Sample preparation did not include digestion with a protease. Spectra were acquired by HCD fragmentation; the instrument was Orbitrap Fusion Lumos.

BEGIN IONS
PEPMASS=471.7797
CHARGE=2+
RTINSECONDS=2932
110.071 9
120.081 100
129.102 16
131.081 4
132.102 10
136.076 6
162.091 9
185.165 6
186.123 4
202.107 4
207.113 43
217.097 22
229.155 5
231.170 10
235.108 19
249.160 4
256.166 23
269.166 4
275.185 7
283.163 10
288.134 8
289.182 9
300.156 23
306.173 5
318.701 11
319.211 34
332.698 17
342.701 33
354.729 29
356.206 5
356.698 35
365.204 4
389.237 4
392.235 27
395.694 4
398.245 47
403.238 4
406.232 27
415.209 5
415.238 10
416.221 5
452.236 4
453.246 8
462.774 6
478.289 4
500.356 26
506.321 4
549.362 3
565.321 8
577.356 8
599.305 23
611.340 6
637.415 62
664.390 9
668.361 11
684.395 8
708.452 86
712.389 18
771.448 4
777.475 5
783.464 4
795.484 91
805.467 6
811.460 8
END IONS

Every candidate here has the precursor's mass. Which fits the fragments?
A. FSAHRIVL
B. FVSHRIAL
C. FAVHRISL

Option: A; peptide: FSAHRIVL. Counting the matched b and y ions gives 16 for A, 5 for B and 7 for C.

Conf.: 99%
Matched peaks:
132.102  y1
231.170  y2
500.356  y4
637.415  y5
319.211  y5^2
708.452  y6
354.729  y6^2
795.484  y7
398.245  y7^2
235.108  b2
599.305  b5
300.156  b5^2
712.389  b6
356.698  b6^2
811.460  b7
406.232  b7^2
777.475  y7-H2O
389.237  y7-H2O^2
217.097  b2-H2O
288.134  b3-H2O
207.113  a2
684.395  a6
783.464  a7
462.774  precursor-H2O^2
365.204  int AHR
452.236  int SAHR
478.289  int AHRI
506.321  int HRIV
110.071  immonium H
120.081  immonium F